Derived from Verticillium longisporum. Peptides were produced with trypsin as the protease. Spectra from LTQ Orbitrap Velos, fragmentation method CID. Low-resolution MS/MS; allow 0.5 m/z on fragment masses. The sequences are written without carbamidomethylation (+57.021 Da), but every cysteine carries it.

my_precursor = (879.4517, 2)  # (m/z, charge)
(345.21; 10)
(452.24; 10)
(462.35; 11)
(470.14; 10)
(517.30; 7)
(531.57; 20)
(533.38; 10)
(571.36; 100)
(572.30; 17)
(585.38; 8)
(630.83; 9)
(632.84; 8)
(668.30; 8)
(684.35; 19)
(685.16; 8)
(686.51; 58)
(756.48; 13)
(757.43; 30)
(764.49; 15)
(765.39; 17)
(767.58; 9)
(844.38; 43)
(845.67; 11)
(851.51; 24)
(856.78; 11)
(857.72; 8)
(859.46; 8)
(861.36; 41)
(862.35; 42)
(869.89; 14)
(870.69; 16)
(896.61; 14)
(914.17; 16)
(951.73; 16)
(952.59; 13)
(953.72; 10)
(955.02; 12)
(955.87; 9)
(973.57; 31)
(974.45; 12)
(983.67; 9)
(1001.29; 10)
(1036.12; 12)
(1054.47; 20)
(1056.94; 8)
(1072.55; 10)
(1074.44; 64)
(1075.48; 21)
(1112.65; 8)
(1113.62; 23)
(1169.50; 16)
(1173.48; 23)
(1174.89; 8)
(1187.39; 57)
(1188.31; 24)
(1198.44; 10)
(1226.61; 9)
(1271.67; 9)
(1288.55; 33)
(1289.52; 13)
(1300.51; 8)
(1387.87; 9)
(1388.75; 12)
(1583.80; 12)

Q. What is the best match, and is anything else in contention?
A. IGSLVDVTESADPEGLR, 99%

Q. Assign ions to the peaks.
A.
- 345.21: y3
- 452.24: b5-H2O
- 470.14: b5
- 571.36: y5
- 572.30: y5 iso1
- 585.38: b6
- 668.30: y6-H2O
- 684.35: b7
- 685.16: b7 iso1
- 686.51: y6
- 757.43: y7
- 844.38: y8
- 870.69: precursor-H2O++
- 973.57: y9
- 974.45: y9 iso1
- 1001.29: b10
- 1054.47: b11-H2O
- 1072.55: b11
- 1074.44: y10
- 1075.48: y10 iso1
- 1169.50: b12-H2O
- 1173.48: y11
- 1187.39: b12
- 1188.31: b12 iso1
- 1288.55: y12
- 1289.52: y12 iso1
- 1387.87: y13
- 1583.80: b16

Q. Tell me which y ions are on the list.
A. y3, y5, y6, y7, y8, y9, y10, y11, y12 and y13.

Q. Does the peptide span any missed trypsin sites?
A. None were missed.

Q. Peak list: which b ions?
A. b5, b6, b7, b10, b11, b12 and b16.